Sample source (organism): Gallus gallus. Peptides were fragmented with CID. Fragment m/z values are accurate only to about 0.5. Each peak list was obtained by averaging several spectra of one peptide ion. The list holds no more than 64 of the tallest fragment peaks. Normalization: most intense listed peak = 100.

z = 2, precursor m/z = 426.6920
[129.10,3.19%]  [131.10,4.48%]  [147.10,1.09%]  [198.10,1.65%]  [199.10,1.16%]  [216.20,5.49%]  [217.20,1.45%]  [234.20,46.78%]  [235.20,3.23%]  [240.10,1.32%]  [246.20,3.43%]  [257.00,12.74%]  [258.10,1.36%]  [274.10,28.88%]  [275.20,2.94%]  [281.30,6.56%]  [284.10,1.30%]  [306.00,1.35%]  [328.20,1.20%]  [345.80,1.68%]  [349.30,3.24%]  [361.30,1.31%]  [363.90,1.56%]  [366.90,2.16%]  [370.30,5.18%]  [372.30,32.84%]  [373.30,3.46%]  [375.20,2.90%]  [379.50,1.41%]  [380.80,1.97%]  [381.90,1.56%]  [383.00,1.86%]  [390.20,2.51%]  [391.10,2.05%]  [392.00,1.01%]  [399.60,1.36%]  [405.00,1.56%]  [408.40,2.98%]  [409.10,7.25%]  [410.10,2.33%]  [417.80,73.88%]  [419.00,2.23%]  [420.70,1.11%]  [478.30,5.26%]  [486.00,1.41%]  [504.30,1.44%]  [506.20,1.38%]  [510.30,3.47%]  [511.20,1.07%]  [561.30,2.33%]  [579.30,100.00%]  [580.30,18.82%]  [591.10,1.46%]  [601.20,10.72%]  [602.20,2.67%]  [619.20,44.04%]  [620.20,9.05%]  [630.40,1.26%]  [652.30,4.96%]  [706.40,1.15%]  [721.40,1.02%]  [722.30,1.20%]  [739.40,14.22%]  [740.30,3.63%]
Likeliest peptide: LC[Carbamidomethyl]TEDSK 99%
Elemental formula: C33H57N9O15S
Calculated monoisotopic mass: 851.3695 Da
Explained intensity: 74%
Protein: Mucin-5B (MUC5B, Q98UI9)
Protein's organism: Gallus gallus
Residues the ladder does not order: S6-K7
Marked peaks:
[129.10,3.19%](y1-H2O)  [131.10,4.48%](?)  [147.10,1.09%](?)  [198.10,1.65%](?)  [199.10,1.16%](?)  [216.20,5.49%](y2-H2O)  [217.20,1.45%](?)  [234.20,46.78%](y2)  [235.20,3.23%](?)  [240.10,1.32%](?)  [246.20,3.43%](a2)  [257.00,12.74%](?)  [258.10,1.36%](?)  [274.10,28.88%](b2)  [275.20,2.94%](?)  [281.30,6.56%](?)  [284.10,1.30%](?)  [306.00,1.35%](?)  [328.20,1.20%](?)  [345.80,1.68%](?)  [349.30,3.24%](y3)  [361.30,1.31%](?)  [363.90,1.56%](?)  [366.90,2.16%](?)  [370.30,5.18%](y6 2+)  [372.30,32.84%](?)  [373.30,3.46%](?)  [375.20,2.90%](b3)  [379.50,1.41%](?)  [380.80,1.97%](?)  [381.90,1.56%](?)  [383.00,1.86%](?)  [390.20,2.51%](?)  [391.10,2.05%](?)  [392.00,1.01%](?)  [399.60,1.36%](?)  [405.00,1.56%](?)  [408.40,2.98%](?)  [409.10,7.25%](?)  [410.10,2.33%](?)  [417.80,73.88%](precursor-H2O 2+)  [419.00,2.23%](?)  [420.70,1.11%](?)  [478.30,5.26%](y4)  [486.00,1.41%](?)  [504.30,1.44%](?)  [506.20,1.38%](?)  [510.30,3.47%](?)  [511.20,1.07%](?)  [561.30,2.33%](y5-H2O)  [579.30,100.00%](y5)  [580.30,18.82%](y5 isotope)  [591.10,1.46%](?)  [601.20,10.72%](b5-H2O)  [602.20,2.67%](b5-H2O isotope)  [619.20,44.04%](b5)  [620.20,9.05%](b5 isotope)  [630.40,1.26%](?)  [652.30,4.96%](?)  [706.40,1.15%](?)  [721.40,1.02%](?)  [722.30,1.20%](?)  [739.40,14.22%](y6)  [740.30,3.63%](y6 isotope)